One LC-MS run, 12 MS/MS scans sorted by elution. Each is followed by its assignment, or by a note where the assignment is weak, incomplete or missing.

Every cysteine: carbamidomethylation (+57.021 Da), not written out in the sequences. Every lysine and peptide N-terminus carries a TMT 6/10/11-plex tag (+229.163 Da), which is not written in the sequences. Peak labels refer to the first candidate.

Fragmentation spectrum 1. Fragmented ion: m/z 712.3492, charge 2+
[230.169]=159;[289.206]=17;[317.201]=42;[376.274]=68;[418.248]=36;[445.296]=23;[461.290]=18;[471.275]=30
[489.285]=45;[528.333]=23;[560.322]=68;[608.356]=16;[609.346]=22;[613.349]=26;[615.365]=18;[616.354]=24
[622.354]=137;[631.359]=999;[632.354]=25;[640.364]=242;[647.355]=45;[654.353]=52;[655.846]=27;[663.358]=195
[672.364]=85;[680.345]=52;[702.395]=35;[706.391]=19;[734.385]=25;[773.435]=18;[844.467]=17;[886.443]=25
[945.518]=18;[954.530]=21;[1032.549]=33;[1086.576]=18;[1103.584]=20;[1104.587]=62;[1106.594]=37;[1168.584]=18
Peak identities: 376.274 = y(1) +K | 317.201 = b(1) +S | 418.248 = b(2) +T | 489.285 = b(3) +A | 560.322 = b(4) +A | 647.355 = b(5) +S | 734.385 = b(6) +S | 445.296 = y(2)-H3PO4 | 471.275 = b(3)-H2O | 289.206 = a(1) | 461.290 = a(3) | 706.391 = a(6) | 663.358 = p-H3PO4++ | 680.345 = p-CH4SO++ | 230.169 = whole tag
Suggested sequence: STAASSM[+15.9949]S[+79.9663]K (0.95)

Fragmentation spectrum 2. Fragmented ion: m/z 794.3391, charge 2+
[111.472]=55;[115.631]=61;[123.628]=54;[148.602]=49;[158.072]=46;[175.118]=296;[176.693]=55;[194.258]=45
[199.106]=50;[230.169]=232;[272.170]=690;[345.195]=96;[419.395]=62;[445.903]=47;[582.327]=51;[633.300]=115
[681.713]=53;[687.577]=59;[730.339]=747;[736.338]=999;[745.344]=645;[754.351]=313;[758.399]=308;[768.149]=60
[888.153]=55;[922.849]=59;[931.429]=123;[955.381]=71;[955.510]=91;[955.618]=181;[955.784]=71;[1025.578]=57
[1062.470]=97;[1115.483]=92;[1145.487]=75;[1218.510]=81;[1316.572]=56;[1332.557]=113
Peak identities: 175.118 = y(1) +R | 272.170 = y(2) +P | 345.195 = b(1) +D | 633.300 = b(5) | 931.429 = b(9) | 1062.470 = b(10) +M | 1145.487 = y(13)-H3PO4 | 1218.510 = b(12)-H3PO4 | 745.344 = p-H3PO4++ | 230.169 = whole tag
Suggested sequence: DGSGSPSGGMSS[+79.9663]PR (0.85) or another sequence or form (0.15)

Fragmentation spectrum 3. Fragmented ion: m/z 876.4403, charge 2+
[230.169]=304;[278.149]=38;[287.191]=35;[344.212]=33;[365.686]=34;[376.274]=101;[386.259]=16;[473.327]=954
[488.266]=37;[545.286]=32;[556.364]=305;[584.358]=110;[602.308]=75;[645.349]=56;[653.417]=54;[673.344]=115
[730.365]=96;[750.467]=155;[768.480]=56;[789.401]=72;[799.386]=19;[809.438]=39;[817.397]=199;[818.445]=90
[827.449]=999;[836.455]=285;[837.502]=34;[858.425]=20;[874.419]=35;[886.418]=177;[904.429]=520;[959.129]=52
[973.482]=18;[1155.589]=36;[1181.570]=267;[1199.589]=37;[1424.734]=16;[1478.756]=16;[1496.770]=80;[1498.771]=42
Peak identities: 376.274 = y(1) +K | 473.327 = y(2) +P | 287.191 = b(1) +G | 344.212 = b(2) +G | 488.266 = b(4) +SG | 545.286 = b(5) +G | 602.308 = b(6) +G | 673.344 = b(7) +A | 730.365 = b(8) +G | 817.397 = b(9) +S | 904.429 = b(10) +S | 556.364 = y(3)-H3PO4 | 653.417 = y(4)-H3PO4 | 750.467 = y(5)-H3PO4 | 837.502 = y(6)-H3PO4 | 799.386 = b(9)-H2O | 886.418 = b(10)-H2O | 1181.570 = b(13)-H3PO4 | 645.349 = a(7) | 789.401 = a(9) | 827.449 = p-H3PO4++ | 230.169 = whole tag
Suggested sequence: GGSGGGAGSSPPT[+79.9663]PK (0.99)

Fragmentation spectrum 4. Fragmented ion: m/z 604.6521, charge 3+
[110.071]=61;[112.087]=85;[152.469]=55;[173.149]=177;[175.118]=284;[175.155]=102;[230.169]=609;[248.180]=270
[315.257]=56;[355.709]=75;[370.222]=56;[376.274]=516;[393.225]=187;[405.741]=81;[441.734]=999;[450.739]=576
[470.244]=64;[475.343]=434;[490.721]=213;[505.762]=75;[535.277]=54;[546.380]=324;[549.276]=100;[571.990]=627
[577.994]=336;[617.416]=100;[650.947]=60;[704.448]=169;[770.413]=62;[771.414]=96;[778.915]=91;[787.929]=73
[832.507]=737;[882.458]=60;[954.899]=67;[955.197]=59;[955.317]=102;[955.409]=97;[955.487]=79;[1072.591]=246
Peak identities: 376.274 = y(1) +K | 475.343 = y(2) +V | 546.380 = y(3) +A | 617.416 = y(4) +A | 704.448 = y(5) +S | 832.507 = y(7) +GA | 490.721 = b(7)++ | 355.709 = b(5)-H3PO4++ | 882.458 = b(7)-H3PO4 | 441.734 = b(7)-H3PO4++ | 470.244 = b(8)-H3PO4++ | 505.762 = b(9)-H3PO4++ | 549.276 = b(10)-H3PO4++ | 571.990 = p-H3PO4+++ | 112.087 = R-NH3 immonium | 230.169 = whole tag
Suggested sequence: SRPAS[+79.9663]GDGASAAVK (0.55) or S[+79.9663]RPASGDGASAAVK (0.45)

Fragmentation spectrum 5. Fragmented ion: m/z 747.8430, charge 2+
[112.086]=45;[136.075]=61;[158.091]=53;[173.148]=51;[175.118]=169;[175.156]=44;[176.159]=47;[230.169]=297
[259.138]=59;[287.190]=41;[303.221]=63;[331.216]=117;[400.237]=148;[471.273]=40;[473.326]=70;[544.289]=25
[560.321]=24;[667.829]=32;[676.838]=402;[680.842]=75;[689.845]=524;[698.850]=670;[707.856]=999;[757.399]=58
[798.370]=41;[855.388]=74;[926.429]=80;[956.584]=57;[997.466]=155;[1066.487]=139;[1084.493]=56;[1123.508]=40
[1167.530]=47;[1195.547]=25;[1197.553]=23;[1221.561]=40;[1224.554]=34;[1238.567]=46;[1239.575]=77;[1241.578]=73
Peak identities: 175.118 = y(1) +R | 798.370 = y(8) | 926.429 = y(10) +AG | 997.466 = y(11) +A | 331.216 = b(1) +T | 158.091 = y(1)-NH3 | 259.138 = y(2)-NH3 | 1066.487 = y(12)-H3PO4 | 400.237 = b(2)-H3PO4 | 471.273 = b(3)-H3PO4 | 757.399 = b(7)-H3PO4 | 303.221 = a(1) | 698.850 = p-H3PO4++ | 112.086 = R-NH3 immonium | 136.075 = Y immonium | 230.169 = whole tag
Suggested sequence: TS[+79.9663]AAGSAYGGSTR (0.98)

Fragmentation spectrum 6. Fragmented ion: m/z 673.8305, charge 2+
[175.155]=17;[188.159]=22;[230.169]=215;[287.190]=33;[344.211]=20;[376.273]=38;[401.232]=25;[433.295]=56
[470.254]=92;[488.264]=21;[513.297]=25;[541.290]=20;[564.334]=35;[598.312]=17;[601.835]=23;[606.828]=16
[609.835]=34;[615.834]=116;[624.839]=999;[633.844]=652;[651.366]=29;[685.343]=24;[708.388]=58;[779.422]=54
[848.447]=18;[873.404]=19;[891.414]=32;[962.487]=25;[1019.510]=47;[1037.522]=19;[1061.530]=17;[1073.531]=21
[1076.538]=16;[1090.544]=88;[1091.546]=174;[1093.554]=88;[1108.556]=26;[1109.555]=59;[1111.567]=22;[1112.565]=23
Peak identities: 376.273 = y(1) +K | 433.295 = y(2) +G | 564.334 = y(3) +M | 651.366 = y(4) +S | 708.388 = y(5) +G | 779.422 = y(6) +A | 287.190 = b(1) +G | 344.211 = b(2) +G | 401.232 = b(3) +G | 848.447 = y(7)-H3PO4 | 962.487 = y(9)-H3PO4 | 470.254 = b(4)-H3PO4 | 541.290 = b(5)-H3PO4 | 598.312 = b(6)-H3PO4 | 685.343 = b(7)-H3PO4 | 873.404 = b(9)-H3PO4 | 624.839 = p-H3PO4++ | 230.169 = whole tag
Suggested sequence: GGGS[+79.9663]AGSMGK (0.99)

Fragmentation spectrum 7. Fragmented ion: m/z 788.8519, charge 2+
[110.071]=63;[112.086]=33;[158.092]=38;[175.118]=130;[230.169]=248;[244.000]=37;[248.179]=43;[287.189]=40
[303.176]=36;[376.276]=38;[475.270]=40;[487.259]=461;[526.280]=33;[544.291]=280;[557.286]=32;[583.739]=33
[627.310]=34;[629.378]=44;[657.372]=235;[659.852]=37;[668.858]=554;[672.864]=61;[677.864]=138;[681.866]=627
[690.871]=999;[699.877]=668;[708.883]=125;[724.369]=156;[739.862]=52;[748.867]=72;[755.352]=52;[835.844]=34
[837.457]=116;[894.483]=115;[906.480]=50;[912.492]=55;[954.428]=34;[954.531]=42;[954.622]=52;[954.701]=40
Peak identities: 175.118 = y(1) +R | 303.176 = y(3) +AG | 487.259 = y(5) +PS | 287.189 = b(1) +G | 475.270 = b(3) +ST | 755.352 = b(5) +S[+79.9663]L | 158.092 = y(1)-NH3 | 724.369 = y(8)-H3PO4 | 837.457 = y(9)-H3PO4 | 544.291 = b(4)-H3PO4 | 657.372 = b(5)-H3PO4 | 739.862 = p-H3PO4++ | 112.086 = R-NH3 immonium | 230.169 = whole tag
Suggested sequence: GSTS[+79.9663]LPAS[+79.9663]PSAGR (0.85) or GSTS[+79.9663]LPASPS[+79.9663]AGR (0.10)

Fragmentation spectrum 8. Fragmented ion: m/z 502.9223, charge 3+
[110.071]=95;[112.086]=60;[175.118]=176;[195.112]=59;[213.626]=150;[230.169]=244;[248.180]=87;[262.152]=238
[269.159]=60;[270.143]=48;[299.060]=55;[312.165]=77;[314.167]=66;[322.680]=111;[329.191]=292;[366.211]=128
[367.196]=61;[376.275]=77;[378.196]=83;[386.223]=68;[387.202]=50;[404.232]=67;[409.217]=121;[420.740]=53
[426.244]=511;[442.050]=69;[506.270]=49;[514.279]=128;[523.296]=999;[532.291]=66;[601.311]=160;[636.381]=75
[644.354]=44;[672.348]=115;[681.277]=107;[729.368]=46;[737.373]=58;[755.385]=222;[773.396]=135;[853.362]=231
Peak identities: 175.118 = y(1) +R | 329.191 = y(3) +PG | 426.244 = y(4) +P | 213.626 = y(4)++ | 523.296 = y(5) +P | 262.152 = y(5)++ | 636.381 = y(6) +L | 404.232 = b(2) +SS | 532.291 = b(3) +Q | 312.165 = y(3)-NH3 | 409.217 = y(4)-NH3 | 506.270 = y(5)-NH3 | 386.223 = b(2)-H2O | 514.279 = b(3)-H2O | 601.311 = b(4)-H3PO4 | 681.277 = b(4)-H2O | 672.348 = b(5)-H3PO4 | 773.396 = b(6)-H3PO4 | 853.362 = b(6)-H2O | 195.112 = int. PP | 112.086 = R-NH3 immonium | 230.169 = whole tag
Suggested sequence: SSQS[+79.9663]ATLPPPGR (0.85) or S[+79.9663]SQSATLPPPGR (0.05)

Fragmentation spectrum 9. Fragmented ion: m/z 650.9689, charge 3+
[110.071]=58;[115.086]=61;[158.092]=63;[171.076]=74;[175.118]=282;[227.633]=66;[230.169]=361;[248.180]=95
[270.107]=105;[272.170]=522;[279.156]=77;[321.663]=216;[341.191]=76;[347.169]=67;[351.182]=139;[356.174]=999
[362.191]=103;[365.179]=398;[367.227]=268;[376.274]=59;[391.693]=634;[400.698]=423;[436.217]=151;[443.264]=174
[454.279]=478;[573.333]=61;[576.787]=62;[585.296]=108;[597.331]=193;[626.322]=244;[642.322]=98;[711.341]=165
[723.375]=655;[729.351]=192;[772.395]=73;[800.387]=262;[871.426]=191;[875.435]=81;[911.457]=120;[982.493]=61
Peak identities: 175.118 = y(1) +R | 272.170 = y(2) +P | 367.227 = b(1) +H | 227.633 = b(2)++ +S | 585.296 = b(3) +M | 642.322 = b(4) +G | 321.663 = b(4)++ | 729.351 = b(5) +S | 365.179 = b(5)++ | 800.387 = b(6) +A | 400.698 = b(6)++ | 871.426 = b(7) +A | 436.217 = b(7)++ | 158.092 = y(1)-NH3 | 341.191 = y(3)-H3PO4 | 454.279 = y(4)-H3PO4 | 626.322 = y(6)-H3PO4 | 723.375 = y(7)-H3PO4 | 362.191 = y(7)-H3PO4++ | 911.457 = y(9)-H3PO4 | 982.493 = y(10)-H3PO4 | 711.341 = b(5)-H2O | 356.174 = b(5)-H2O++ | 391.693 = b(6)-H2O++ | 772.395 = a(6) | 270.107 = int. PGD | 110.071 = H immonium | 230.169 = whole tag
Suggested sequence: HSMGSAAASTPGDIS[+79.9663]PR (0.99)

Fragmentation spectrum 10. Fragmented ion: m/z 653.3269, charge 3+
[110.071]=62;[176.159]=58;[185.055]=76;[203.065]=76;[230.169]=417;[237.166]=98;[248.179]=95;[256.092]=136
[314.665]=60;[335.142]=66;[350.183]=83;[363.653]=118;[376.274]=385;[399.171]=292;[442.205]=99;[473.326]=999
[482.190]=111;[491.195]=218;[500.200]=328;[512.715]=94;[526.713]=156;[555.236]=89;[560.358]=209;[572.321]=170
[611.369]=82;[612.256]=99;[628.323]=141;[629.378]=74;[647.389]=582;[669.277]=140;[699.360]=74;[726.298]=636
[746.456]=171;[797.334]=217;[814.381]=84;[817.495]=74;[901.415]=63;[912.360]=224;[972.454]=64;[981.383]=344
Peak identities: 376.274 = y(1) +K | 473.326 = y(2) +P | 237.166 = y(2)++ | 560.358 = y(3) +S | 647.389 = y(4) +S | 746.456 = y(5) +V | 817.495 = y(6) +A | 555.236 = b(3) +S[+79.9663]TG | 612.256 = b(4) +G | 669.277 = b(5) +G | 726.298 = b(6) +G | 797.334 = b(7) +A | 912.360 = b(8) +D | 629.378 = y(4)-H2O | 628.323 = b(6)-H3PO4 | 699.360 = b(7)-H3PO4 | 814.381 = b(8)-H3PO4 | 901.415 = b(9)-H3PO4 | 981.383 = b(9)-H2O | 972.454 = b(10)-H3PO4 | 185.055 = int. DS-H2O | 203.065 = int. DS | 230.169 = whole tag
Suggested sequence: S[+79.9663]TGGGGADSAAAVSSPK (0.55) or ST[+79.9663]GGGGADSAAAVSSPK (0.45)

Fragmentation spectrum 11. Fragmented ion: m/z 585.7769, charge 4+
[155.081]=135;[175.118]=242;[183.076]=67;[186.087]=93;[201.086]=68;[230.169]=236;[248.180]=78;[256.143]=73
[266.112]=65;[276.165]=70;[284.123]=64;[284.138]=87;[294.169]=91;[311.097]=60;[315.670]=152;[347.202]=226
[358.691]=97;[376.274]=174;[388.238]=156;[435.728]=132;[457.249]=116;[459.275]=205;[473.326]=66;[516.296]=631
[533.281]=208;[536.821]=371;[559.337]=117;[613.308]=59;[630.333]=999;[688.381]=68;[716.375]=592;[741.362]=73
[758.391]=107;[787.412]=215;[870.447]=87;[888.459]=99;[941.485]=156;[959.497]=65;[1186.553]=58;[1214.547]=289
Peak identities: 175.118 = y(1) +R | 276.165 = y(2) +T | 347.202 = y(3) +A | 533.281 = y(4) +W | 630.333 = y(5) +P | 315.670 = y(5)++ | 758.391 = y(6) +Q | 388.238 = b(2) +SA | 459.275 = b(3) +A | 516.296 = b(4) +G | 716.375 = b(6) +AE | 787.412 = b(7) +A | 888.459 = b(8) +T | 959.497 = b(9) +A | 613.308 = y(5)-NH3 | 741.362 = y(6)-NH3 | 1186.553 = y(11)-H3PO4 | 870.447 = b(8)-H2O | 941.485 = b(9)-H2O | 688.381 = a(6) | 183.076 = int. AE-H2O | 186.087 = int. GQ | 201.086 = int. AE | 256.143 = int. PW-CO | 284.138 = int. PW | 230.169 = whole tag
Suggested sequence: SAAGAEATAPSS[+79.9663]SGQQPWATR (0.35) or SAAGAEATAPSSS[+79.9663]GQQPWATR (0.35) or SAAGAEATAPS[+79.9663]SSGQQPWATR (0.30)

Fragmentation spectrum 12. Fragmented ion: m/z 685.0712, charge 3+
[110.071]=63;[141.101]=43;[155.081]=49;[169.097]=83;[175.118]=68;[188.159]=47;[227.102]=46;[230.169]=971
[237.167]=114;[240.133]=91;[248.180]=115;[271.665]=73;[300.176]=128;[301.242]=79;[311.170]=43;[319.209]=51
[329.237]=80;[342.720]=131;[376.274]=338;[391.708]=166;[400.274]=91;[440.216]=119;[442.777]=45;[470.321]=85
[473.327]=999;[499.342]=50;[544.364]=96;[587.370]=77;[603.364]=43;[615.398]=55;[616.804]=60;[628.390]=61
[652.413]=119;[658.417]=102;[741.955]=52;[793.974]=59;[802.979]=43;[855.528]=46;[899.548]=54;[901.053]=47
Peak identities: 376.274 = y(1) +K | 473.327 = y(2) +P | 237.167 = y(2)++ | 587.370 = y(3) +N | 329.237 = b(1) +V | 400.274 = b(2) +A | 499.342 = b(3) +V | 470.321 = b(5)-H3PO4++ | 628.390 = b(8)-H3PO4++ | 741.955 = b(10)-H3PO4++ | 301.242 = a(1) | 652.413 = p-H3PO4+++ | 230.169 = whole tag
Suggested sequence: VAVKT[+79.9663]NTTLNPK (0.70) or VAVKTNTT[+79.9663]LNPK (0.15) or VAVKTNT[+79.9663]TLNPK (0.10)

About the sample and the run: This one is from Chlamydomonas reinhardtii. Peptides were produced with trypsin as the protease. Fragment ions were generated by HCD.